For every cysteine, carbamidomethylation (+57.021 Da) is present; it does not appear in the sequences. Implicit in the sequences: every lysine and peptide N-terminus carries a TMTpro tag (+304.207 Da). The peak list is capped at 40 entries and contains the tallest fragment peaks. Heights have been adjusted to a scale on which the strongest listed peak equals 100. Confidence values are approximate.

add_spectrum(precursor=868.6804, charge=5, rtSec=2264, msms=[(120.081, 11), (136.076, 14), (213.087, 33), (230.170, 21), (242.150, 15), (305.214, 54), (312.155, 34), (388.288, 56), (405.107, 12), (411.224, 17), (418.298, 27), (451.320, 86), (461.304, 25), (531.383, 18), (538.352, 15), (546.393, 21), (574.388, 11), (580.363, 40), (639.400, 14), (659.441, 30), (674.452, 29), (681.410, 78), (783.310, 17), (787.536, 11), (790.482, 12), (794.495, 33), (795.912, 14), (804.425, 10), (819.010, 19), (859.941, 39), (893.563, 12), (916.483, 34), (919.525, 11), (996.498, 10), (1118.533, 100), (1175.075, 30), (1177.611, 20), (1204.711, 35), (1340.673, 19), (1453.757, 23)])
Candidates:
1. ILQMEEEYIHQLCEDIIQLKPDVVITEK - secure
Modified residues: only the fixed ones | Explained intensity: 84% | Source protein: T-complex protein 1 subunit gamma (Cct3, P80318) | Protein positions: 267-294 | Order not fixed by the main ion series: E14-D15, I17-L19, P21-V23
Peak labels: 451.320 [y1], 580.363 [y2], 681.410 [y3], 794.495 [y4], 893.563 [y5], 1204.711 [y8], 819.010 [y9(2+)], 418.298 [b1], 531.383 [b2], 659.441 [b3], 790.482 [b4], 919.525 [b5], 1177.611 [b7], 1340.673 [b8], 1453.757 [b9], 795.912 [b10(2+)], 859.941 [b11(2+)], 916.483 [b12(2+)], 996.498 [b13(2+)], 1118.533 [b15(2+)], 1175.075 [b16(2+)], 213.087 [internal-PD], 242.150 [internal-LQ], 312.155 [internal-PDV], 405.107 [internal-CED], 411.224 [internal-PDVV], 546.393 [internal-LK], 674.452 [internal-QLK], 787.536 [internal-IQLK], 136.076 [imm(Y)], 305.214 [tag ion]

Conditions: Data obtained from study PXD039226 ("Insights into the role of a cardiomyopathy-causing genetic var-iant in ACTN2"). Material from Mus musculus was analysed. The sample: strain: C57BL/6J; material: embryonic heart ventricle; time: embryonic day 15.5; multiplexed genotypes: wild type and homozygous Actn2 p.Met228Thr (6 each). Peptides were generated by digestion with trypsin. The instrument in this experiment was Q Exactive HF.